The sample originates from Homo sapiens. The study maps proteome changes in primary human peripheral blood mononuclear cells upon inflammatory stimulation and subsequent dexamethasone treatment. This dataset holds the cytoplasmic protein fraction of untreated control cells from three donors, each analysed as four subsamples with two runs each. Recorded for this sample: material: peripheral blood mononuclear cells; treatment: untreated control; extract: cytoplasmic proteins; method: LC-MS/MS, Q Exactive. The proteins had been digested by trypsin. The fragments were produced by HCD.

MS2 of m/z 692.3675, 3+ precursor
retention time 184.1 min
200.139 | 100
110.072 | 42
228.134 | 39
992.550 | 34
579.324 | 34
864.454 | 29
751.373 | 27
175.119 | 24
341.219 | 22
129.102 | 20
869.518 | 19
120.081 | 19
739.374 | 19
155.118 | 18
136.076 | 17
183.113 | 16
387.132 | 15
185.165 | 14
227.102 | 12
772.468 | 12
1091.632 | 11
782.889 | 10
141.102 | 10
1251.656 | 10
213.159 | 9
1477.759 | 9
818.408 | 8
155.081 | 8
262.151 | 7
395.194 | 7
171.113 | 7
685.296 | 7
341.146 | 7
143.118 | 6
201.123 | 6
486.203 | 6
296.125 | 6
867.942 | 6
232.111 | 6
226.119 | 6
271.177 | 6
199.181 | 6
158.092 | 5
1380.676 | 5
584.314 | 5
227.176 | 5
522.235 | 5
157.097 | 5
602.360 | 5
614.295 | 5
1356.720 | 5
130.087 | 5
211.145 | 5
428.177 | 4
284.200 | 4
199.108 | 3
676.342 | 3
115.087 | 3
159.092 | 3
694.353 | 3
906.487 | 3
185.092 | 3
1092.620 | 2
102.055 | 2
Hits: {"NILVASPEC[Carbamidomethyl]VKLGDFGLSR": 0.99}
Modifications: carbamidomethylation on C9; Molecular formula: C91H151N25O28S; Precursor mass error: -3.6 ppm; Explained intensity: 70%; Organism: Homo sapiens
Fragment ions:
| m/z | ion |
|---|---|
| 102.055 | imm. E |
| 120.081 | imm. F |
| 143.118 | int(VA-CO) |
| 157.097 | int(SP-CO) |
| 158.092 | y1-NH3 |
| 171.113 | int(VA) |
| 175.119 | y1 |
| 183.113 | int(LS-H2O) |
| 185.092 | int(SP) |
| 185.165 | int(LV-CO) |
| 199.108 | int(PE-CO) |
| 199.181 | int(IL-CO) |
| 200.139 | a2 |
| 201.123 | int(LS) |
| 213.159 | int(LV) |
| 227.102 | int(PE) |
| 227.176 | int(IL) |
| 228.134 | b2 |
| 262.151 | y2 |
| 341.219 | b3 |
| 387.132 | int(PEC[Carbamidomethyl]) |
| 486.203 | int(PEC[Carbamidomethyl]V) |
| 579.324 | y5 |
| 614.295 | int(PEC[Carbamidomethyl]VK) |
| 676.342 | y6-H2O |
| 694.353 | y6 |
| 739.374 | y13²⁺ |
| 751.373 | y7 |
| 782.889 | y14²⁺ |
| 818.408 | y15²⁺ |
| 864.454 | y8 |
| 867.942 | y16²⁺ |
| 992.550 | y9 |
| 1091.632 | y10 |
| 1251.656 | y11 |
| 1380.676 | y12 |
| 1477.759 | y13 |